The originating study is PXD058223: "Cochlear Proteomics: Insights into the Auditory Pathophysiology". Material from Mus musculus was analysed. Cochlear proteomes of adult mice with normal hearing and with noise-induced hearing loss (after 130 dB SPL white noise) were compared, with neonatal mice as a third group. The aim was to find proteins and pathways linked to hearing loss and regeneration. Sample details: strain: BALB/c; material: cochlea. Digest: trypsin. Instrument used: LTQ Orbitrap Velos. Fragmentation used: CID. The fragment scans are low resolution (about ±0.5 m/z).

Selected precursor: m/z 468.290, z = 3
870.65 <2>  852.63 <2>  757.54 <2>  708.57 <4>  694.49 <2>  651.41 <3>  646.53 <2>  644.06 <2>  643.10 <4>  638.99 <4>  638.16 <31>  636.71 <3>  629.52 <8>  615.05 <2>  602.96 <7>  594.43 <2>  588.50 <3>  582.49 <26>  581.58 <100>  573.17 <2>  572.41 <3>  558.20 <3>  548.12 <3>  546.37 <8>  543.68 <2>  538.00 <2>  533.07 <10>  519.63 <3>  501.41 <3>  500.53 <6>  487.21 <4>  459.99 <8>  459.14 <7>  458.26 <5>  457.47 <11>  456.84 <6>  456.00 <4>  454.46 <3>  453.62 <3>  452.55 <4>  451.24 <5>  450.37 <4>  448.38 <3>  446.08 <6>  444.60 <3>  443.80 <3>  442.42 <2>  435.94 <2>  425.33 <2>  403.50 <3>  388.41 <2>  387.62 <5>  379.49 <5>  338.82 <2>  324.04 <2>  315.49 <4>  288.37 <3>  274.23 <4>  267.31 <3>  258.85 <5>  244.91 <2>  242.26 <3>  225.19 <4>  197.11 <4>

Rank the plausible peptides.
  KLPH[+57.0215]LQELVLR [0.90]

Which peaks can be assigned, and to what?
b2 (242.26), y2 (288.37), y8²⁺ (533.07), y9²⁺ (581.58), y10²⁺ (638.16), b5 (646.53), y7 (870.65)